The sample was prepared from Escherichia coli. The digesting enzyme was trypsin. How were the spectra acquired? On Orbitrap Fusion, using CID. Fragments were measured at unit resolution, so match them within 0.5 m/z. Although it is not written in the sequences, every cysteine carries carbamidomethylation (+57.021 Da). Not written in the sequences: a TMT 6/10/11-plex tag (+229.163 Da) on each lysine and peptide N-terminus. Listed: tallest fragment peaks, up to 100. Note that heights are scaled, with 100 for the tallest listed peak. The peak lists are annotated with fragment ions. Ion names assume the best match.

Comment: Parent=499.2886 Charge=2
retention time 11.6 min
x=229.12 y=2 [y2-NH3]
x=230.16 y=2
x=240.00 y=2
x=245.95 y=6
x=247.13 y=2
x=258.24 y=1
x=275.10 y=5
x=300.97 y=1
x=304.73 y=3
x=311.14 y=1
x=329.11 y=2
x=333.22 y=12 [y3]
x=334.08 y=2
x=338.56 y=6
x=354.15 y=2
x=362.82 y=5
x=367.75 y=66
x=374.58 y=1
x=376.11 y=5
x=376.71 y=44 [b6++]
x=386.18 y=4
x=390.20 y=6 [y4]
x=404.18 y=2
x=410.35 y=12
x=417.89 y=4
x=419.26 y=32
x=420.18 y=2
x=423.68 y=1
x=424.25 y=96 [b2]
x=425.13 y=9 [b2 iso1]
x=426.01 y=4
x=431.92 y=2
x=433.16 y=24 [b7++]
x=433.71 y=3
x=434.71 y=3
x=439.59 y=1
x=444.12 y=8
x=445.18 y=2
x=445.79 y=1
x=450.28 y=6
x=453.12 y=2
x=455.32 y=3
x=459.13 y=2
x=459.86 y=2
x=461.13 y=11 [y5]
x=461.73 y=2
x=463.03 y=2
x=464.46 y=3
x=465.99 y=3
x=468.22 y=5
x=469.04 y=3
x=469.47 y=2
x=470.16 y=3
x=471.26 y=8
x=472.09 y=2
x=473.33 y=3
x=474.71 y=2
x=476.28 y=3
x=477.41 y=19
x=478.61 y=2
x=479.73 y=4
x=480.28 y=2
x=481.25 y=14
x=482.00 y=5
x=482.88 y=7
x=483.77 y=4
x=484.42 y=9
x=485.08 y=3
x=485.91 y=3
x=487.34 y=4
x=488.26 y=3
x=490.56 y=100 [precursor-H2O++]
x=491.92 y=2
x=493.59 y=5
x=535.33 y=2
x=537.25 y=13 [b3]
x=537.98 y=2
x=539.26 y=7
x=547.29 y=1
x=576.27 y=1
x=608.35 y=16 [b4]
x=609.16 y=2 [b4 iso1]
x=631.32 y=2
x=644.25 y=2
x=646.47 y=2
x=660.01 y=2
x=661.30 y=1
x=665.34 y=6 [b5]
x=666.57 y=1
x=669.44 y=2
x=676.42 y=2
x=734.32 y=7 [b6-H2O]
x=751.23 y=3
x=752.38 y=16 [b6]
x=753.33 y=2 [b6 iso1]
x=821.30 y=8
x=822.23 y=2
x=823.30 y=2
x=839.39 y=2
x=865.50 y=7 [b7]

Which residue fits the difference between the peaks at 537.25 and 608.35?
With a residue mass of 71.04, alanine (A) matches the gap of 71.10.

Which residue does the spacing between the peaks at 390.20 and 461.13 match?
A gap of 70.93 fits alanine (A), residue mass 71.04.

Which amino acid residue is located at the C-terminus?
Residue: asparagine (N).

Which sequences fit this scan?
GHIAGSIN
Conf.: probable

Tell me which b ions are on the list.
b2, b3, b4, b5, b6 and b7.

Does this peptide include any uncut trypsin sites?
Missed sites: 0.

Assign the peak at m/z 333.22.
Ion: y3. m/z: 333.22. Corresponds to the last 3 residues (SIN), charge 1+.

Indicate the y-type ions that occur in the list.
y3, y4 and y5.